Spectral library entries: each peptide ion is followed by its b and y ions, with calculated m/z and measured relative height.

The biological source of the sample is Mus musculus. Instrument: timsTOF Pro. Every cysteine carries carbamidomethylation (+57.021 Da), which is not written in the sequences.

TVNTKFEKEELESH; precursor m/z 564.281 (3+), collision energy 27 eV
315.17   567 (b3+)
372.15   711 (y3+)
485.24   827 (y4+)
544.31   558 (b5+)
574.27   336 (y9++)
614.28   558 (y5+)
638.31   952 (y10++)
660.35   1000 (b11++)
688.84   548 (y11++)
724.87   442 (b12++)
743.32   96 (y6+)
745.86   683 (y12++)
768.38   308 (b13++)
795.39   577 (y13++)
820.42   231 (b7+)
871.42   442 (y7+)
948.51   452 (b8+)
1000.46   173 (y8+)

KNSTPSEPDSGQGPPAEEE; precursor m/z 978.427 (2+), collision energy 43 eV
406.15   289 (y3+)
431.22   704 (b4+)
528.28   333 (b5+)
574.24   274 (y5+)
615.31   370 (b6+)
671.29   474 (y6+)
728.31   726 (y7+)
744.35   1000 (b7+)
841.41   348 (b8+)
856.37   570 (y8+)
913.39   467 (y9+)
956.43   422 (b9+)
1000.42   407 (y10+)
1043.46   319 (b10+)
1100.49   274 (b11+)

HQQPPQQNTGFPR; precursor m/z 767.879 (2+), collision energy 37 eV
394.18   1000 (b3+)
419.24   529 (y3+)
691.35   729 (y6+)
844.41   357 (b7+)
1044.52   829 (y9+)